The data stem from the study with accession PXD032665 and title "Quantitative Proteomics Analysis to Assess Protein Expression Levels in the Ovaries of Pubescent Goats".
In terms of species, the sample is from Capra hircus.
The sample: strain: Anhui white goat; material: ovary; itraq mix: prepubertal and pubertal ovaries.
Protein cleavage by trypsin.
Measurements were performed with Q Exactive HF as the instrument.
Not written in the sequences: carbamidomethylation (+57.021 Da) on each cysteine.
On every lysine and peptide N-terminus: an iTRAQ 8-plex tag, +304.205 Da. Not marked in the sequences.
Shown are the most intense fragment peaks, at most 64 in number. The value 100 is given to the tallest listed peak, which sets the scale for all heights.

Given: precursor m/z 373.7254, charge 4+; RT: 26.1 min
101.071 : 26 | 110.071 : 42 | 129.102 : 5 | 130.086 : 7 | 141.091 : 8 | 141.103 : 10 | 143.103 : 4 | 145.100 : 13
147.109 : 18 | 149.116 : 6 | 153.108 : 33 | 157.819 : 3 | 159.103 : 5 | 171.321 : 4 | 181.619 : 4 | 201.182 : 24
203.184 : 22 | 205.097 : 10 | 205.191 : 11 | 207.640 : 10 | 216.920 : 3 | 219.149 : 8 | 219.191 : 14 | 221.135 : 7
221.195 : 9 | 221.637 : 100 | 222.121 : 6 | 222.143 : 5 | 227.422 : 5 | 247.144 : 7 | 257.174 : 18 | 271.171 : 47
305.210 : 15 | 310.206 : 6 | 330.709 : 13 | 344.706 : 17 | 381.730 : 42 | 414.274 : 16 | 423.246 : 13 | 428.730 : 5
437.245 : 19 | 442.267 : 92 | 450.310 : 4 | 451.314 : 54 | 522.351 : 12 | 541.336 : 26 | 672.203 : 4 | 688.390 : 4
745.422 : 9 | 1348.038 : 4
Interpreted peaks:
* 451.314 = y1+ +K
* 522.351 = y2+ +A
* 310.206 = y3++ +P
* 442.267 = b1+ +H
* 221.637 = b1++
* 541.336 = b2+ +V
* 271.171 = b2++
* 344.706 = b3++ +F
* 745.422 = b4+ +G
* 437.245 = b5++ +Q
* 428.730 = b5-NH3++
* 414.274 = a1+
* 205.097 = int(FG)
* 219.149 = int(VF-CO)
* 247.144 = int(VF)
* 101.071 = immonium Q
* 110.071 = immonium H
* 305.210 = whole tag
Peptide: HVFGQPAK - almost certain
Calculated monoisotopic mass: 1490.8819 Da
Precursor error: -6.3 ppm
Explained intensity: 60%
Backbone bonds with an ion: 7 of 7
Order taken from the database: none